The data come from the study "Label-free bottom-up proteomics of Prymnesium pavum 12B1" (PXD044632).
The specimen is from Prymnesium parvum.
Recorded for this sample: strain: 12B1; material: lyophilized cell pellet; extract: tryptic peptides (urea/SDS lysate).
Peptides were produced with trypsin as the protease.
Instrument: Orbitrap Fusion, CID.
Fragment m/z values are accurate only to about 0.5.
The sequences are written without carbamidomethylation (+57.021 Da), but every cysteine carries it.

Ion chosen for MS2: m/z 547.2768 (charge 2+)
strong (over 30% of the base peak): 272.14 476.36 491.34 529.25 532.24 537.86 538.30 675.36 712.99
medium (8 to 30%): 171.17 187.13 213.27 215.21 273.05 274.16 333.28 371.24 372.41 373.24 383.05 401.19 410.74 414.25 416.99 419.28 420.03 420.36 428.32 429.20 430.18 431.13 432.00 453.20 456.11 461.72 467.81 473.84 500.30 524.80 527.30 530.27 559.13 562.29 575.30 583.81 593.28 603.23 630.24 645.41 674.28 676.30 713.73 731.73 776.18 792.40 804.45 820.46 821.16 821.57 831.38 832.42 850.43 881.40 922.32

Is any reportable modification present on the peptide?
None.

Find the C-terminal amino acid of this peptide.
Lysine (K).

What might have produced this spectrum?
AAFELAASEGK
Estimated probability: 99%

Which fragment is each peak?
mz,ion
187.13,y2-NH3
272.14,b3-H2O
333.28,y3
401.19,b4-H2O
419.28,b4
420.36,y4
476.36,y9 2+
491.34,y5
532.24,b5
537.86,parent-H2O 2+
562.29,y6
603.23,b6
674.28,b7
675.36,y7
676.30,y7 isotope
804.45,y8

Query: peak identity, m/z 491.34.
The signal at m/z 491.34 is annotated y5: the last 5 residues (ASEGK), charge 1+.

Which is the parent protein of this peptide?
Uncharacterized protein (AB1Y20_022481, A0AB34JJN7), residues 32 to 42.